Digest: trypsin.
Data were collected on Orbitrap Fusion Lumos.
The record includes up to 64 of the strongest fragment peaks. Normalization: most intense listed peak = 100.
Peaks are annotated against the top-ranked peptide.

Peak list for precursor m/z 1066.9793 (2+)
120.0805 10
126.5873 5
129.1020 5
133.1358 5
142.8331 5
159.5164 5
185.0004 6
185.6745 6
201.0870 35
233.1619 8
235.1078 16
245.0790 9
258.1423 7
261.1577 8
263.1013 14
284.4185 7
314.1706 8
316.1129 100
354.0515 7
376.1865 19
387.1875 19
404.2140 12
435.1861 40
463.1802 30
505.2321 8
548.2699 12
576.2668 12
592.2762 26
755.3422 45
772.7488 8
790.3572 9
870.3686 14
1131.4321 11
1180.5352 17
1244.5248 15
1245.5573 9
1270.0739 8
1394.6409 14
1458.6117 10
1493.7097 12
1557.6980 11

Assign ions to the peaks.
120.0805,immonium F
129.1020,y1-18
201.0870,b2
235.1078,internal DF-28
245.0790,internal ED
258.1423,y2-18
261.1577,internal FI
263.1013,internal DF
314.1706,internal VDV
316.1129,b3
376.1865,internal DFI
387.1875,y3-17
404.2140,y3
435.1861,a4
463.1802,b4
505.2321,internal EDFI
548.2699,a5
576.2668,b5
592.2762,y5
755.3422,y6
790.3572,b7
870.3686,y7
1131.4321,y9
1180.5352,y10-64
1244.5248,y10
1458.6117,y12
1557.6980,y13

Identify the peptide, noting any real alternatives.
AEDFIVDVINM(ox)DYGMQEK (99%)

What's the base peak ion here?
m/z 316.1129 is b3: the first 3 residues (AED), charge 1+.

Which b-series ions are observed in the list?
b2, b3, b4, b5 and b7.

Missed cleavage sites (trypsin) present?
Missed sites: 0.